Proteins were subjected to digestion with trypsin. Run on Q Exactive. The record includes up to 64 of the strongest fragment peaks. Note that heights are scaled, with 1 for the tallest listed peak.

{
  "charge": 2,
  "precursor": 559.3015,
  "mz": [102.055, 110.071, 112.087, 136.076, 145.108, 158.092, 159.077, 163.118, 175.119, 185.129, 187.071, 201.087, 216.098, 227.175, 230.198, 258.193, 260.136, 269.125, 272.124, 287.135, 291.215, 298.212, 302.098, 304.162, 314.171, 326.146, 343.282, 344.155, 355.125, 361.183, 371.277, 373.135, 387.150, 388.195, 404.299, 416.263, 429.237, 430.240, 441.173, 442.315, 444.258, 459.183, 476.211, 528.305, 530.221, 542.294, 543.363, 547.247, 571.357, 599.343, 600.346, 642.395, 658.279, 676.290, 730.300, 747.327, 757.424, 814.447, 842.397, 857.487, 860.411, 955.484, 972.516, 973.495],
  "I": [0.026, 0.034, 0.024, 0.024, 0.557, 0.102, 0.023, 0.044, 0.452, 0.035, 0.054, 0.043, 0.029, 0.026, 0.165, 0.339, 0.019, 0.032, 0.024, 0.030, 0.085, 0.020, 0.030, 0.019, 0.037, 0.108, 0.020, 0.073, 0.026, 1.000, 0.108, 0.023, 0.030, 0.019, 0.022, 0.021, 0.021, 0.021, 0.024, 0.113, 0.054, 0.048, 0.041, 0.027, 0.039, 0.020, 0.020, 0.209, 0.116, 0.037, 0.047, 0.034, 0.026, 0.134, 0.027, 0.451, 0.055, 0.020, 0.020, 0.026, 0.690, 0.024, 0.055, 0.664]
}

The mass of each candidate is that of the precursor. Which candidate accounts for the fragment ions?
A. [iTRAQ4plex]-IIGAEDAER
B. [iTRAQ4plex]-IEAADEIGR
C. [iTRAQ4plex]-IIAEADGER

Choice C ([iTRAQ4plex]-IIAEADGER). Matched b and y fragment ions: 7 for A, 3 for B and 15 for C.

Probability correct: 0.99
Matched peaks:
102.06  immonium E
112.09  immonium R-NH3
145.11  cleaved tag
158.09  y1-NH3
159.08  int(AD-CO)
175.12  y1
185.13  int(IA)
187.07  int(AD)
201.09  int(AE)
230.20  a1
258.19  b1
272.12  int(AEA)
287.14  y2-NH3
302.10  int(DGE)
304.16  y2
314.17  int(IAE)
343.28  a2
344.16  y3-NH3
361.18  y3
371.28  b2
373.14  int(EADG)
387.15  int(AEAD)
442.32  b3
459.18  y4-NH3
476.21  y4
530.22  y5-NH3
543.36  a4
547.25  y5
571.36  b4
642.40  b5
658.28  y6-H2O
676.29  y6
730.30  y7-NH3
747.33  y7
757.42  b6
814.45  b7
842.40  y8-H2O
860.41  y8